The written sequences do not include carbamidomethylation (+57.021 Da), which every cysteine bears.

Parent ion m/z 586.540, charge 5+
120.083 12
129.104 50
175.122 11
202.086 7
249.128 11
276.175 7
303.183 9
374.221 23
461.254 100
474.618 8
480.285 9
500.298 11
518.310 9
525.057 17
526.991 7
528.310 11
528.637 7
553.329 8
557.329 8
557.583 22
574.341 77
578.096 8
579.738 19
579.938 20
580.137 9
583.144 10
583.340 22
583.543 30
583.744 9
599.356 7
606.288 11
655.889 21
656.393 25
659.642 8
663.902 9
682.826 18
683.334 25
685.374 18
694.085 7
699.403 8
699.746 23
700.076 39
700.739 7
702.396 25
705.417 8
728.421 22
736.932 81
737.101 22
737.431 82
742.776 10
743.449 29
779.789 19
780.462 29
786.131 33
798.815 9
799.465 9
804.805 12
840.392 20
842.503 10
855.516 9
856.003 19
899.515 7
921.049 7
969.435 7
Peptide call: EFKIGGELRIGKQPYRLQIQLSAQR
P(correct): 90%
Mods: none | Molecular formula: C131H218N40O36 | Monoisotopic mass: 2927.6457 Da | Explained intensity: 51% | Bond coverage: 9 of 24 | Source protein: Protein LRATD2 (LRATD2, Q96KN1) | Residues: 214-238 | Precursor neutral mass: 2927.664 Da
What each peak is: 120.083: immonium F | 175.122: y1 | 249.128: a2 | 303.183: y2 | 374.221: y3 | 461.254: y4 | 500.298: b4-H2O | 518.310: b4 | 574.341: y5 | 583.144: precursor-NH3^5+ | 583.340: precursor-NH3^5+ isotope | 583.543: precursor-NH3^5+ 2nd isotope | 583.744: precursor-NH3^5+ 3rd isotope | 655.889: b12-H2O^2+ | 656.393: b12-H2O^2+ isotope | 685.374: y6-NH3 | 702.396: y6 | 705.417: b18^3+ | 728.421: y12-NH3^2+ | 736.932: y12^2+ | 737.431: y12^2+ isotope | 856.003: y14-H2O^2+

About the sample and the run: The sample under study is from Homo sapiens. Cleavage enzyme: trypsin. The data were collected using HCD fragmentation.